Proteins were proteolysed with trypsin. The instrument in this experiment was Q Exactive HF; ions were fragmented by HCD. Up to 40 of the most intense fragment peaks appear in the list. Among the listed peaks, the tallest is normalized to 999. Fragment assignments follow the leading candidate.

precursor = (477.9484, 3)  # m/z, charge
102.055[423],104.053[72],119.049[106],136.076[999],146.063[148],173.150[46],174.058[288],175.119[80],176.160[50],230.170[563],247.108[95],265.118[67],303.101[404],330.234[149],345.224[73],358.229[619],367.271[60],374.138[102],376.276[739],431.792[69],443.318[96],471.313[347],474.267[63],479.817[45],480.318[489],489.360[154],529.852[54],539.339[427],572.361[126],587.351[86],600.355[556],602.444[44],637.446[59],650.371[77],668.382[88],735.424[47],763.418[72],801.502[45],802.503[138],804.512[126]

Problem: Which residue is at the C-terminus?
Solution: K = lysine.

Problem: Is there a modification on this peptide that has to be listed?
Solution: Yes, the peptide carries acetylation on the N-terminus, a TMT 6/10/11-plex tag on K7 and a TMT 6/10/11-plex tag on K8.

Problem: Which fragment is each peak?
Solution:
376.276: y1
230.170: whole tag
480.318: y4 2+
102.055: immonium E
303.101: b2
471.313: y4-H2O 2+
174.058: b1
146.063: a1
374.138: b3
104.053: immonium M
431.792: y3 2+
367.271: y2 2+
529.852: y5 2+

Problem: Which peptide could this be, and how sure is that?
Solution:
1. [+42.0106]-MEAVPEK[+229.1629]K[+229.1629] (99%)

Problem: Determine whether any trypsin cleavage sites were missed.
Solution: Cleavage did not occur after K7; the total is 1.

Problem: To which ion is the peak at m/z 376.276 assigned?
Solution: The signal at m/z 376.276 corresponds to y1, namely the last residue (K), charge 1+.

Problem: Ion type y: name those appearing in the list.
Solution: y1, y2, y3, y4 and y5.